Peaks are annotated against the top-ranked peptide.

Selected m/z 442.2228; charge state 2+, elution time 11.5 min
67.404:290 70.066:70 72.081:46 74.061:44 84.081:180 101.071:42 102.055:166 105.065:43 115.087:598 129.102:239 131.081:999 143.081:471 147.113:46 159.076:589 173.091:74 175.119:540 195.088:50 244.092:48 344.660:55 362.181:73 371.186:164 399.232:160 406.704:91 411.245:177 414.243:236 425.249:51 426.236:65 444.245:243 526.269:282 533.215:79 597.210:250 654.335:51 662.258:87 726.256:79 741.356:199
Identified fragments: 175.119 -> y1; 411.245 -> y3; 526.269 -> y4; 654.335 -> y5; 741.356 -> y6; 371.186 -> y6^2; 406.704 -> y7^2; 143.081 -> b2; 362.181 -> y6-18^2; 115.087 -> a2; 72.081 -> V immonium; 101.071 -> Q immonium
Proposed peptide: AASQDHVR
ID confidence: 0.99
Lower-ranked matches: none close
Modified residues: none | Chemical formula: C35H58N14O13 | Calculated mass: 882.4308 Da | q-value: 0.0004 | Order taken from the database: H6-V7

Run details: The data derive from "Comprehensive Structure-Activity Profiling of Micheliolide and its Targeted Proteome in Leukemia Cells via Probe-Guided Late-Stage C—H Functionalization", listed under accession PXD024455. The biological material was derived from Homo sapiens. The peptides result from digestion with trypsin. The instrument was Q Exactive Plus, and the fragmentation method was HCD.